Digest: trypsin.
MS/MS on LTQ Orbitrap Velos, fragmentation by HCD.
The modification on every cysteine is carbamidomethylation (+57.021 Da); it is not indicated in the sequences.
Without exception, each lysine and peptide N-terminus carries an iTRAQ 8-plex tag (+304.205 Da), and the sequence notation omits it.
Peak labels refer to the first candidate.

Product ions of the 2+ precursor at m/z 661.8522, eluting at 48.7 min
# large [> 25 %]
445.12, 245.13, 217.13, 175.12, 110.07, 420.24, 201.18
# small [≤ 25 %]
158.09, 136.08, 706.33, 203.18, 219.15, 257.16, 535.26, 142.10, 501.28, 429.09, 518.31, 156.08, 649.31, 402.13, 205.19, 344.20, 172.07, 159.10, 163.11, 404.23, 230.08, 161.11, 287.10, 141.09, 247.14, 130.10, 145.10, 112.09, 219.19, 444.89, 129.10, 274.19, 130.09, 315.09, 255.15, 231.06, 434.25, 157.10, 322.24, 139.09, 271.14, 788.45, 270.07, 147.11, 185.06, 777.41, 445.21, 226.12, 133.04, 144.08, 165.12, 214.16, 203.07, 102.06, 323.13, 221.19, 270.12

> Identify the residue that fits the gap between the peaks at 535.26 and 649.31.
Measured gap 114.05 versus residue mass 114.04: a match to asparagine (N).

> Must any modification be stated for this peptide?
No modifications to list.

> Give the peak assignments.
175.12 [y1 +R], 274.19 [y2 +V], 518.31 [y4 +PF], 788.45 [y7 +NGV], 420.24 [b1 +D], 535.26 [b2 +D], 649.31 [b3 +N], 706.33 [b4 +G], 158.09 [y1-NH3], 257.16 [y2-NH3], 404.23 [y3-NH3], 501.28 [y4-NH3], 271.14 [internal NGV], 287.10 [internal DNG], 344.20 [internal VPF], 112.09 [immonium R-NH3]

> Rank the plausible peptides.
DDNGVPFVR
Assignment confidence: 99%
Other candidates: none